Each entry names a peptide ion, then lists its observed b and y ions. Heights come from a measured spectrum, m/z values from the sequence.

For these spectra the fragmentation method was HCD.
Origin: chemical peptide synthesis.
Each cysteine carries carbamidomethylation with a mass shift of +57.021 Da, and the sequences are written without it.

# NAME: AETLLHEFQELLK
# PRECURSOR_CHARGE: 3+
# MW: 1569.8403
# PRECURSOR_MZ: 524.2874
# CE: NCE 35
685.8876	100 <y11²⁺>
522.2797	91 <y8²⁺>
201.0870	69 <b2>
906.4931	50 <y7>
578.8217	48 <y9²⁺>
147.1128	42 <y1>
1043.5520	34 <y8>
187.1441	32 <y3²⁺>
777.4505	29 <y6>
260.1969	24 <y2>
750.4089	22 <y12²⁺>
635.3637	20 <y10²⁺>
373.2809	13 <y3>
1156.6361	11 <y9>
630.3821	8 <y5>
502.3235	8 <y4>

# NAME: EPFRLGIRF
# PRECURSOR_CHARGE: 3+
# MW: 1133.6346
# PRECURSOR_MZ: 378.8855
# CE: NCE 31
381.2427	100 <y6²⁺>
492.2929	68 <y4>
454.7769	46 <y7²⁺>
605.3770	26 <y5>
435.2714	23 <y3>
322.1818	12 <b5²⁺>
322.1874	12 <y2>
503.3033	8 <y8²⁺>
166.0863	5 <y1>

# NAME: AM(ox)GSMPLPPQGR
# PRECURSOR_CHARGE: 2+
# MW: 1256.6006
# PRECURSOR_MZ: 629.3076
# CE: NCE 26
764.4413	100 <y7>
554.3045	64 <y5>
1039.5353	26 <y10>
704.3106	17 <b7>
895.4818	13 <y8>
175.1190	12 <y1>
494.1738	12 <b5>
363.1333	8 <b4>
219.0798	8 <b2>
801.3633	8 <b8>
457.2518	8 <y4>
382.7243	4 <y7²⁺>
276.1013	3 <b3>
232.1404	2 <y2>